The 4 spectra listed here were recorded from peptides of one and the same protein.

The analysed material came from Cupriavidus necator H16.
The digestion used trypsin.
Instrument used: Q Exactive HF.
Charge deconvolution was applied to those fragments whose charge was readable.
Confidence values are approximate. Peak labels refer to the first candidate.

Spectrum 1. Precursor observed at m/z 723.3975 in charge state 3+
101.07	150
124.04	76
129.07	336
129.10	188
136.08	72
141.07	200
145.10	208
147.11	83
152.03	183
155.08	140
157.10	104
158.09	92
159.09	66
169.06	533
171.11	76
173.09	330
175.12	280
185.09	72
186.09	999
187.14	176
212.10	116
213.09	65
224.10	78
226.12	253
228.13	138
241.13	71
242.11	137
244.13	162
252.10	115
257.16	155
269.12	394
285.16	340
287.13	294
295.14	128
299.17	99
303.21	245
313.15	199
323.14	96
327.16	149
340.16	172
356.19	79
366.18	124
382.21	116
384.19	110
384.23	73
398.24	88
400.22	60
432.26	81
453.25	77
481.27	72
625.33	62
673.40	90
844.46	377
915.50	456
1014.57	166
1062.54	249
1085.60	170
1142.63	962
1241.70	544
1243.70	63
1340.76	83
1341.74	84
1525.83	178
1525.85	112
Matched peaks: y1 +R (175.12), y2 +K (303.21), y3 +E (432.26), y5 +QI (673.40), y7 +GN (844.46), y8 +A (915.50), y9 +V (1014.57), y10 +A (1085.60), y11 +G (1142.63), y12 +V (1241.70), y13 +V (1340.76), y16 +GGA (1525.85), b2 +GQ (186.09), b3 +T (287.13), b2-NH3 (169.06), b3-H2O (269.12), b4-H2O (340.16), b7-H2O (625.33), a2 (158.09), GA internal (129.07), VG-CO internal (129.10), TA-CO internal (145.10), TA-H2O internal (155.08), VG internal (157.10), IG internal (171.11), TA internal (173.09), TAA-H2O internal (226.12), IGG internal (228.13), TAA internal (244.13), GGAV internal (285.16), IGGA internal (299.17), NQI internal (356.19), imm. Q (101.07)
Suggested sequence: GQTAATIGGAVVGAVAGNQIEKR - confident, 99%

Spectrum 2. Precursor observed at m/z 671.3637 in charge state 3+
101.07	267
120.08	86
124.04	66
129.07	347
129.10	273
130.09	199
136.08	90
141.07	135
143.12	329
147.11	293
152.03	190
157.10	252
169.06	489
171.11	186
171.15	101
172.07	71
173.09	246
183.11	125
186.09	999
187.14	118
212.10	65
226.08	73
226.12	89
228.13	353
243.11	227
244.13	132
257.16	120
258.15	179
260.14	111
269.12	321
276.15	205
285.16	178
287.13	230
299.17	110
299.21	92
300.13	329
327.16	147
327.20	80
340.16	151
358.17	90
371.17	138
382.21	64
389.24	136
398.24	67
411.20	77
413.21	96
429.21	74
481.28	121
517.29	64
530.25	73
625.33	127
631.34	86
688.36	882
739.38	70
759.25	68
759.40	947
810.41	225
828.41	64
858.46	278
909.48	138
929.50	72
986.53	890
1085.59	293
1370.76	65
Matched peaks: y1 +K (147.11), y2 +E (276.15), y3 +I (389.24), y4 +Q (517.29), y5 +N (631.34), y6 +G (688.36), y7 +A (759.40), y8 +V (858.46), y9 +A (929.50), y10 +G (986.53), y11 +V (1085.59), b2 +GQ (186.09), b3 +T (287.13), b4 +A (358.17), b5 +A (429.21), b6 +T (530.25), b10 (828.41), y1-H2O (129.10), y1-NH3 (130.09), y2-H2O (258.15), b2-NH3 (169.06), b3-H2O (269.12), b4-H2O (340.16), b5-H2O (411.20), b7-H2O (625.33), b9-H2O (739.38), b10-H2O (810.41), b11-H2O (909.48), GA internal (129.07), IG-CO internal (143.12), VG internal (157.10), IG internal (171.11), GN internal (172.07), TA internal (173.09), TAA-H2O internal (226.12), IGG internal (228.13), NQ internal (243.11), TAA internal (244.13), GGAV internal (285.16), IGGA internal (299.17), GNQ internal (300.13), GAVV internal (327.20), AGNQ internal (371.17), GNQI internal (413.21), imm. Q (101.07)
Suggested sequence: GQTAATIGGAVVGAVAGNQIEK - confident, 99%

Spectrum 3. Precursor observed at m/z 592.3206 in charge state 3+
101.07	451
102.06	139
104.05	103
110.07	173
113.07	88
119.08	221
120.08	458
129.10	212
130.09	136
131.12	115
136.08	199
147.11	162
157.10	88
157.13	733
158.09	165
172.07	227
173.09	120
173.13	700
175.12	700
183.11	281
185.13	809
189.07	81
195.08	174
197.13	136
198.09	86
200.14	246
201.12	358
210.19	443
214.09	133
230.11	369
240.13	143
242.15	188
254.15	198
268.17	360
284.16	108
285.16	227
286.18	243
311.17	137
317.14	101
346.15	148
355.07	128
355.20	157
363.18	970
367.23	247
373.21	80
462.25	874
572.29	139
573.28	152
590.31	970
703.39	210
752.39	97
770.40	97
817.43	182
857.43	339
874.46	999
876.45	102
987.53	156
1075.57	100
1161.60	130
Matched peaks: y1 +R (175.12), y3 +GM (363.18), y4 +V (462.25), y5 +Q (590.31), y6 +L (703.39), y7 +N (817.43), y8 +G (874.46), y9 +L (987.53), y11 +SS (1161.60), b2 +IA (185.13), b3 +T (286.18), y1-NH3 (158.09), y3-NH3 (346.15), y5-NH3 (573.28), y8-NH3 (857.43), y11-H2O(2+) (572.29), b3-H2O (268.17), b4-H2O (367.23), b8-H2O (770.40), a2 (157.13), VG-CO internal (129.10), VG internal (157.10), GN internal (172.07), AT internal (173.09), TV-CO internal (173.13), TV-H2O internal (183.11), GM internal (189.07), TV internal (201.12), TQ internal (230.11), LQ internal (242.15), LGN internal (285.16), TQS internal (317.14), ATVT internal (373.21), imm. Q (101.07), imm. M (104.05)
Suggested sequence: IATVTQSSLGNLQVGMR - confident, 99%

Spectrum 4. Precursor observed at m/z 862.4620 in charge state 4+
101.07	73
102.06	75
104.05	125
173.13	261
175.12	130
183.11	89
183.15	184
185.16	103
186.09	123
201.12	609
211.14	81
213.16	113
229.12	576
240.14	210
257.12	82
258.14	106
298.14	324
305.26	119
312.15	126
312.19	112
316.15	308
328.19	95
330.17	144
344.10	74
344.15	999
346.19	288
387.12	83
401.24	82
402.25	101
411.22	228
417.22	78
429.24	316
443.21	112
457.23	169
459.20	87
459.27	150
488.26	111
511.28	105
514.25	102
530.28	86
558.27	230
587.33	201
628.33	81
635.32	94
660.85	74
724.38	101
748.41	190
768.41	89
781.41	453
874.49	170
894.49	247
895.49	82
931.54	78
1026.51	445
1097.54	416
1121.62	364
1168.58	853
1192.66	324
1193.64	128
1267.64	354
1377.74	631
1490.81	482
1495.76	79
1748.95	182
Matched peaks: y1 +R (175.12), y4 +GGG (346.19), y5 +I (459.27), y6 +Q (587.33), y7 +H (724.38), y8 +G (781.41), y9 +L (894.49), y12 +GGL (1121.62), y13 +A (1192.66), y15(2+) +GA (660.85), y16 +G (1377.74), y17 +I (1490.81), y20(2+) +GTV (874.49), b2 +VE (229.12), b3 +S (316.15), b4 +I (429.24), b5 +E (558.27), b7 +PI (768.41), b3-H2O (298.14), b4-H2O (411.22), b11-NH3 (1168.58), a2 (201.12), a4 (401.24), a5 (530.28), PI-CO internal (183.15), VI-CO internal (185.16), QG internal (186.09), PI internal (211.14), VI internal (213.16), SGL-H2O internal (240.14), GGAA internal (257.12), SGL internal (258.14), ESI-H2O internal (312.15), PIT internal (312.19), ESI internal (330.17), PITSTQ internal (628.33), imm. Q (101.07), imm. E (102.06)
Suggested sequence: VESIEPITSTQGSSGLLGTVIGGAAGGLLGHQIGGGR - confident, 99%

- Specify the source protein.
  Glycine zipper 2TM domain-containing protein (H16_A0946, Q0KD30).

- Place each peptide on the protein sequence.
  VESIEPITSTQGSSGLLGTVIGGAAGGLLGHQIGGGR (59-95), GQTAATIGGAVVGAVAGNQIEK (96-117), GQTAATIGGAVVGAVAGNQIEKR (96-118), IATVTQSSLGNLQVGMR (138-154).

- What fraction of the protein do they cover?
  Coverage by residue: 77 of 165 (47%).